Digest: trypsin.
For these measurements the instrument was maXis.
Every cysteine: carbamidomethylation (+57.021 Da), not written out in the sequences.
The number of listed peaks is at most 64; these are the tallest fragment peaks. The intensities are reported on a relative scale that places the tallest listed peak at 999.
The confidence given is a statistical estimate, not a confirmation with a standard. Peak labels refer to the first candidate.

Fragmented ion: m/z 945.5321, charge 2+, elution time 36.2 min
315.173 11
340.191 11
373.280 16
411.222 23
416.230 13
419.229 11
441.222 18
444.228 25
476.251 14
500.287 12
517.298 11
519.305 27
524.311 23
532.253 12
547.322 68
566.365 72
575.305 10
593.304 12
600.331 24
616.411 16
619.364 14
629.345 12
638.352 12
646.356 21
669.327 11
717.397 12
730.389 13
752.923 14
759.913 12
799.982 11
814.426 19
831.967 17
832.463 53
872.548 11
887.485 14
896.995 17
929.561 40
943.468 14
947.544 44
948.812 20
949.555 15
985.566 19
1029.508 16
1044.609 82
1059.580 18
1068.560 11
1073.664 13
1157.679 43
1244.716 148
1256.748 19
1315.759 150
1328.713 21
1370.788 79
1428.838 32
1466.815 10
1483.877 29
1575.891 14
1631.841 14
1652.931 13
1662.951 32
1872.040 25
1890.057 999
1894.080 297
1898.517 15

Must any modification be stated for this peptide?
None.

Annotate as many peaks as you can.
y3 +LLK	373.28
y7	872.55
y8 +G	929.56
y9 +D	1044.61
y10 +L	1157.68
y11 +S	1244.72
y12 +A	1315.76
y13 +L	1428.84
y14 +F	1575.89
y15 +S	1662.95
y15++	831.97
b6	646.36
y16-NH3++	887.49
b4-H2O	444.23
p	1890.06
SFLA internal	419.23
QSFL internal	476.25

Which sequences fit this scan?
  VQSFLASLDGEKLELLK: 99%

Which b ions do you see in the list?
b6.

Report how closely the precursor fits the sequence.
The calculated m/z equals 945.5328; accordingly, the error equals -0.7 ppm.

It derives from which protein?
Protein NOXP20 (FAM114A1, Q8IWE2), residues 316 to 332.

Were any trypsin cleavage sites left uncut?
1 missed, following K12.